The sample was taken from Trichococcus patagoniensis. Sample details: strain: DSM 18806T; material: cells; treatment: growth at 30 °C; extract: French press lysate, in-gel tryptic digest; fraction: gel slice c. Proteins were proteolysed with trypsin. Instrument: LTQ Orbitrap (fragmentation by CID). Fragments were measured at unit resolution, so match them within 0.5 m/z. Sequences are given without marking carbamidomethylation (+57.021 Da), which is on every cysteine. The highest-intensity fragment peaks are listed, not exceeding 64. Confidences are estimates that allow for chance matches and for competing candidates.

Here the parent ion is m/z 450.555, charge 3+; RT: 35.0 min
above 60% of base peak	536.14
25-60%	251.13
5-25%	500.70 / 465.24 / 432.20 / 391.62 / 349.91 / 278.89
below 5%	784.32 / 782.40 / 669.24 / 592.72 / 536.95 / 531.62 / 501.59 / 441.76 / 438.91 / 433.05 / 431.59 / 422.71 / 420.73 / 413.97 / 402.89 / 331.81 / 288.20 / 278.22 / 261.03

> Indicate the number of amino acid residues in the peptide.
Residues: 11.

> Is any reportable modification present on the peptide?
None.

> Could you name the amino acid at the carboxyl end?
R = arginine.

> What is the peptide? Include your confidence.
DYAAFLHEDLR
Estimated confidence: near certain

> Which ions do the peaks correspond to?
ion	m/z
y9²⁺	536.14
a2	251.13
y8²⁺	500.70
b2	278.89
b3	349.91
y6²⁺	391.62
y2	288.20

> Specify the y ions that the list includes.
y2, y6, y8 and y9.

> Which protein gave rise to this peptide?
Small ribosomal subunit protein uS3 (rpsC, A0A2T5IP89), residues 27 to 37.

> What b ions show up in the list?
b2 and b3.

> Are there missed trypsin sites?
No, none.